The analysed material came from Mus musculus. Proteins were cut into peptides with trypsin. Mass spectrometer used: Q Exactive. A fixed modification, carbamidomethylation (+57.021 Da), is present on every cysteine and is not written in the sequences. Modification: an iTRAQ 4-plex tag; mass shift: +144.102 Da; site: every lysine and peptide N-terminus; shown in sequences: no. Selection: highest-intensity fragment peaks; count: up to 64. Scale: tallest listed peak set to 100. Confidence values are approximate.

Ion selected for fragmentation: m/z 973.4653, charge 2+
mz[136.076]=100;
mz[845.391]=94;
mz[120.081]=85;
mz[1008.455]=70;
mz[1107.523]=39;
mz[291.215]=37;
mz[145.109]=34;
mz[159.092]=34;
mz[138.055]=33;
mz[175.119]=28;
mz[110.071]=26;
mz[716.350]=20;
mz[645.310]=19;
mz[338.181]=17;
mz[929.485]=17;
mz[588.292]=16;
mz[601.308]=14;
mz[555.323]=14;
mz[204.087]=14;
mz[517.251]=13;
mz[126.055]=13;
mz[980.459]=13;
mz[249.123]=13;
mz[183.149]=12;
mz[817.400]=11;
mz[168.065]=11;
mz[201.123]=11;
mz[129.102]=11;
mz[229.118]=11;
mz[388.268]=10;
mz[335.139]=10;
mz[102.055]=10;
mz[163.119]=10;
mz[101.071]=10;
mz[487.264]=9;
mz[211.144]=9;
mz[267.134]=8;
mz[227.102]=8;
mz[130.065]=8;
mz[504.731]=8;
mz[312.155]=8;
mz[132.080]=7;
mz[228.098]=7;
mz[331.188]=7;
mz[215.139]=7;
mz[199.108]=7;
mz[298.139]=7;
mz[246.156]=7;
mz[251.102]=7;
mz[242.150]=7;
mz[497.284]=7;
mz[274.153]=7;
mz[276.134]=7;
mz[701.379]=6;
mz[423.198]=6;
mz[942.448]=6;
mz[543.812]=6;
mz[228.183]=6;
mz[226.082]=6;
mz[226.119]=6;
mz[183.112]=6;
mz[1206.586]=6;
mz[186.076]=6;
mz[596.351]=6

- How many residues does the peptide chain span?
  Length: 17 residues.

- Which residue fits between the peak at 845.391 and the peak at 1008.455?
  Between the peaks lies a gap of 163.064, matching tyrosine (Y), for which the residue mass is 163.063.

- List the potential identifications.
  WGEAGAEYVVESTGVFT [high, 99%]

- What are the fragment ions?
  102.055 → y1-H2O
120.081 → imm. F
136.076 → imm. Y
145.109 → cleaved tag
159.092 → imm. W
201.123 → int. VE-CO
229.118 → int. VE
249.123 → y2-H2O
267.134 → y2
331.188 → b1
517.251 → b3
588.292 → b4
645.310 → b5
716.350 → b6
817.400 → a7
845.391 → b7
980.459 → a8
1008.455 → b8
1107.523 → b9
1206.586 → b10

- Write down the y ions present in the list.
  y2.

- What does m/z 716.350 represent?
  m/z 716.350 is assigned as b6, that is, the first 6 residues (WGEAGA), charge 1+.

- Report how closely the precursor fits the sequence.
  The computed m/z is 973.4686; the error is therefore -3.4 ppm.